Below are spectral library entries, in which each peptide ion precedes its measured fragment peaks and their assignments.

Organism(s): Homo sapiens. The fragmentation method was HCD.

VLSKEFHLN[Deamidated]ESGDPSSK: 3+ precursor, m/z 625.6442
101.07|0.03
102.06|0.04 = E immonium
104.05|0.05
110.07|0.11 = H immonium
120.08|0.06 = F immonium
129.10|0.43 = y1-18
130.09|0.06 = y1-17
136.08|0.09
143.12|0.07
147.11|0.15 = y1
157.10|0.07
171.11|0.07
173.13|0.05 = int LS-28
175.12|0.08
185.16|0.56 = a2
187.14|0.05
200.14|0.05
201.12|0.05 = int LS
205.10|0.06
213.16|0.22 = b2
216.13|0.13 = y2-18
217.08|0.03 = int ES
233.10|0.05
234.14|0.15 = y2
270.18|0.03
298.14|0.03
321.18|0.06 = y3
345.23|0.03
400.22|0.08 = y4-18
407.23|0.07
418.23|1.00 = y4
421.23|0.09 = b7^2
448.78|0.07
482.29|0.04
485.76|0.04
504.16|0.03
518.22|0.09
535.29|0.11 = b9^2
539.80|0.03
554.92|0.05 = y15^3
586.26|0.04 = y11^2
592.62|0.06 = y16^3
592.85|0.06
597.37|0.12
601.31|0.06
607.25|0.04
608.41|0.09
617.31|0.03
619.64|0.05 = parent-18^3
623.27|0.06
629.30|0.10
659.80|0.03 = y12^2
677.31|0.11 = y7
679.81|0.05
680.31|0.05
720.35|0.03 = b13-18^2
724.32|0.07 = y13^2
724.83|0.04
729.35|0.23 = b13^2
730.36|0.07
738.30|0.03
741.35|0.03
742.39|0.15
754.30|0.05
766.49|0.08
788.36|0.10
788.87|0.04
798.87|0.08
806.36|0.21 = y8
822.88|0.04 = y15-18^2
824.44|0.03 = b7-17
831.89|0.42 = y15^2
841.46|0.12 = b7
845.42|0.03
846.42|0.04
855.48|0.03
857.42|0.09
865.56|0.04
888.43|0.08 = y16^2
901.36|0.04
915.44|0.03
916.45|0.05
917.46|0.08
921.38|0.33 = y9
936.48|0.05
954.55|0.04 = b8
961.52|0.07
979.52|0.03
986.45|0.04
1015.53|0.04
1016.53|0.06
1030.41|0.04
1034.46|0.12 = y10
1035.45|0.08
1049.57|0.06
1050.56|0.05
1158.50|0.04
1171.52|0.04 = y11
1245.54|0.26
1358.62|0.04
Assignment confidence: 99%